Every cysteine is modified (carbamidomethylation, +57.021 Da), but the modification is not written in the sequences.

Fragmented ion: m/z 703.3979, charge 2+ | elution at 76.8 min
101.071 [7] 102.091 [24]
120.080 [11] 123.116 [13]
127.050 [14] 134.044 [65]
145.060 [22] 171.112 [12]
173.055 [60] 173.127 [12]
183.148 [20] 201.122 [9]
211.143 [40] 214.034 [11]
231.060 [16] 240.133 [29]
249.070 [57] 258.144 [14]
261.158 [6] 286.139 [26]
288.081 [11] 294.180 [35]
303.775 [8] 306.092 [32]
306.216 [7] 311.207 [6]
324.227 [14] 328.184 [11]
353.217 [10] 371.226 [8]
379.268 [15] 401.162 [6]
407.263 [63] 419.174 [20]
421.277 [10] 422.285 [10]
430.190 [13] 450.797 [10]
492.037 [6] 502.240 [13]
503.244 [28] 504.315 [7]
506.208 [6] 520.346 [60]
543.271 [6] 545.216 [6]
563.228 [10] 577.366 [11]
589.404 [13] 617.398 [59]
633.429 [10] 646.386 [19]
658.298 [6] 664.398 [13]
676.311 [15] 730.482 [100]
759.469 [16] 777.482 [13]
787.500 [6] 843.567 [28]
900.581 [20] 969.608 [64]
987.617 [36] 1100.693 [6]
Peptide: LPLPPVILGSLGDD (99%)
Formula: C65H108N14O20
Calculated monoisotopic mass: 1404.7864 Da
Neutral mass: 1404.781 Da
Order taken from the database: L1-P2, P5-V6
Annotation: GS-H2O internal at 127.050, y(1) at 134.044, GS internal at 145.060, LG internal at 171.112, GD internal at 173.055, SL-CO internal at 173.127, a(2) at 183.148, SL internal at 201.122, b(2) at 211.143, y(2)-H2O at 231.060, LGS-H2O internal at 240.133, y(2) at 249.070, LGS internal at 258.144, LGD internal at 286.139, y(3)-H2O at 288.081, PPV internal at 294.180, y(3) at 306.092, b(3)-H2O at 306.216, b(3) at 324.227, ILGS internal at 371.226, y(4)-H2O at 401.162, LPPV internal at 407.263, y(4) at 419.174, b(4) at 421.277, PLPPV internal at 504.315, y(5) at 506.208, PPVIL internal at 520.346, y(6)-H2O at 545.216, y(6) at 563.228, PPVILG internal at 577.366, a(6) at 589.404, b(6) at 617.398, y(7)-H2O at 658.298, y(7) at 676.311, b(7) at 730.482, b(8) at 843.567, b(9) at 900.581, b(10)-H2O at 969.608, b(10) at 987.617, b(11) at 1100.693

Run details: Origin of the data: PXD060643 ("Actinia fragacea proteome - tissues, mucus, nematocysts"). The origin of the sample is Actinia fragacea. The sample: extract: SDT buffer protein extract, trypsin digest. Proteins were subjected to digestion with trypsin. The instrument in this experiment was Q Exactive HF; ions were fragmented by HCD.